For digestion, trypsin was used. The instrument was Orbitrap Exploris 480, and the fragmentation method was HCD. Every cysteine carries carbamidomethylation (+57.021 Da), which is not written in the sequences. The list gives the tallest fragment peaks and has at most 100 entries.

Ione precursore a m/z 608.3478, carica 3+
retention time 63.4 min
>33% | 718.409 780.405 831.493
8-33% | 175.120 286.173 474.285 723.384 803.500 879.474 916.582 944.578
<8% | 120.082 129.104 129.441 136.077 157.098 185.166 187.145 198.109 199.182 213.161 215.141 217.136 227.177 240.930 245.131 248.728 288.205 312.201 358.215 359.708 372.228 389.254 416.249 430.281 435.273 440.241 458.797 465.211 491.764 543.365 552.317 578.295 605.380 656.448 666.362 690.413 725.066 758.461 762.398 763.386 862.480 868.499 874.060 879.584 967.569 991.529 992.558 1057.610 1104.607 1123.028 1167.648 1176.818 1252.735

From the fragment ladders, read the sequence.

A precursor at m/z 608.3478 with charge 3+ means a neutral mass of 1822.022 Da.

y ladder from the C-terminus, baseline water + proton = 19.018:
y1 175.120: +156.102 = R
y2 288.205: +113.085 = L/I
y3 389.254: +101.049 = T
y4 552.317: +163.063 = Y
y ion 666.362: +114.045 = perhaps N, or G + G
y ion 723.384: +57.022 = G
y ion 780.405: +57.021 = G
y ion 879.474: +99.069 = V
y ion 992.558: +113.084 = L/I
Going from the last y ion to the whole peptide (MH+): 830.47 = an unread stretch

Starting from a proton (1.007), the b series reads from the N-terminus:
b ion 474.285: +473.278 = an unread stretch
b ion 718.409: +244.124 = a mass that would fit F + P, or L/I + M
b ion 831.493: +113.084 = L/I
b ion 944.578: +113.085 = L/I

Partial sequence: [473.278][244.124]LLVGG[114.045]YTLR. Leu and Ile weigh the same, so both are written L.

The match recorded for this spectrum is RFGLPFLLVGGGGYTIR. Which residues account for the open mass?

473.278: RFGL, 473.275 by calculation
244.124: PF, 244.121 by calculation
114.045: GG, 114.043 by calculation
Peptide mass: 1822.025 Da (calculated).

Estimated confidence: high
Identified fragments:
mz,ion
780.405,y8
831.493,b7
718.409,b6
944.578,b8
879.474,y9
723.384,y7
803.500,a7
916.582,a8
474.285,b4
286.173,b5^2+
175.120,y1
666.362,y6
992.558,y10
416.249,b7^2+
185.166,internal LV-28
199.182,internal LL-28
690.413,a6
227.177,internal LL
552.317,y4
288.205,y2
372.228,y3-17
136.077,Imm-Y
763.386,y8-17
213.161,internal LV
359.708,b6^2+
120.082,Imm-F
389.254,y3
215.141,internal TI
157.098,internal VG
762.398,y8-18
245.131,internal PF
358.215,internal LPF
187.145,internal TI-28
129.104,internal VG-28
217.136,internal PF-28
440.241,y9^2+